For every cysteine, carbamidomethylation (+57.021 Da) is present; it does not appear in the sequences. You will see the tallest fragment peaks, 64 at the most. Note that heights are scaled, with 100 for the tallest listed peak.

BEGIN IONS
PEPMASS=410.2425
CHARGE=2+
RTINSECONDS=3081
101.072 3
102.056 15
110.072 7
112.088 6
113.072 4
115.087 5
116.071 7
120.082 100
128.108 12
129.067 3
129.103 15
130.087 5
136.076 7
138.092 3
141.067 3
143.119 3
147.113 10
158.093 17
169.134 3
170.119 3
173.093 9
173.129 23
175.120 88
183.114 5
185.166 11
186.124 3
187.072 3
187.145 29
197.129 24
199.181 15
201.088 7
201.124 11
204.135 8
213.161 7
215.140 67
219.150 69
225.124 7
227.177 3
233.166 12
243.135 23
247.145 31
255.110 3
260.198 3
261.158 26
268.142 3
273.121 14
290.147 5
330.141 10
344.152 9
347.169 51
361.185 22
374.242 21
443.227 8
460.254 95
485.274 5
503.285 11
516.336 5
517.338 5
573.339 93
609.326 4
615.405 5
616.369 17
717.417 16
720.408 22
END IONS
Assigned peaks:
ion	m/z
y1	175.120
y2	290.147
y3	361.185
y4	460.254
y5	573.339
y6	720.408
b2	247.145
y1-17	158.093
y2-17	273.121
y4-17	443.227
a2	219.150
internal-IV-28	185.166
internal-AD	187.072
internal-IV	213.161
Imm-R-17	112.088
Imm-F	120.082
Candidate: VFIVADR
How sure: 0.99
Mods: none; Formula: C38H62N10O10; Theoretical neutral mass: 818.4650 Da; Precursor mass error: +6.6 ppm; Share of listed intensity explained: 52%; Bonds covered: 6 of 6; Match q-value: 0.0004; Observed mass: 818.470 Da; Residues the ladder does not order: none

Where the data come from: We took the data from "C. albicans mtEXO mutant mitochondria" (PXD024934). Sample origin: Candida albicans. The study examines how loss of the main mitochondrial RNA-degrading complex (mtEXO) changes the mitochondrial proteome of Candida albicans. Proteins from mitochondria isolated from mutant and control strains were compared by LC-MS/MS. Recorded for this sample: material: isolated mitochondria; extract: FASP trypsin digest. Digestion: trypsin. Acquisition: HCD on LTQ Orbitrap Elite.